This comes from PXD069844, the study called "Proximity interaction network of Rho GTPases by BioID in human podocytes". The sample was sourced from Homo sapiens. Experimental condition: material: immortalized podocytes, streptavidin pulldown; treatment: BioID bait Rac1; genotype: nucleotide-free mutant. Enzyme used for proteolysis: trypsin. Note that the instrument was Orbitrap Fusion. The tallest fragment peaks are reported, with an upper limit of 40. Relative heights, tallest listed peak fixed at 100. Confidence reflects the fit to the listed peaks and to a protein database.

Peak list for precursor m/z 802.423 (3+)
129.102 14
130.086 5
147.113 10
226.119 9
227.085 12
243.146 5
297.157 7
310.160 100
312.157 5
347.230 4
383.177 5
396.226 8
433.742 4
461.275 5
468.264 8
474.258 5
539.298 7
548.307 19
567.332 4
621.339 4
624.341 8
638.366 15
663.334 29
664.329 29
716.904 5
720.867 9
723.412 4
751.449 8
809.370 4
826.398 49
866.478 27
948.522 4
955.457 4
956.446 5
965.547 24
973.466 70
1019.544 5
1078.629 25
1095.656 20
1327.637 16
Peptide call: KNPQAVLDVLK(+226.08)FYDSNTVK (highly likely)
Share of listed intensity explained: 74%; Bond coverage: 15 of 18; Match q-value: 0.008; Protein match: Serine/threonine-protein kinase PAK 2 (PAK2, Q13177); Protein positions: 118-136
Fragment matches: y1-18 = 129.102, y1-17 = 130.086, y1 = 147.113, b2-17 = 226.119, b2 = 243.146, int(PQA) = 297.157, y3 = 347.230, int(PQAV) = 396.226, b8^2 = 433.742, y4 = 461.275, b4 = 468.264, b5 = 539.298, y5 = 548.307, int(VLK(+226.08)) = 567.332, b6-17 = 621.339, int(PQAVLD) = 624.341, b6 = 638.366, y6 = 663.334, y9^2 = 664.329, b11^2 = 716.904, y10^2 = 720.867, b7 = 751.449, y7-17 = 809.370, y7 = 826.398, b8 = 866.478, b9-17 = 948.522, y8-18 = 955.457, y8-17 = 956.446, b9 = 965.547, y8 = 973.466, b10 = 1078.629, y9 = 1327.637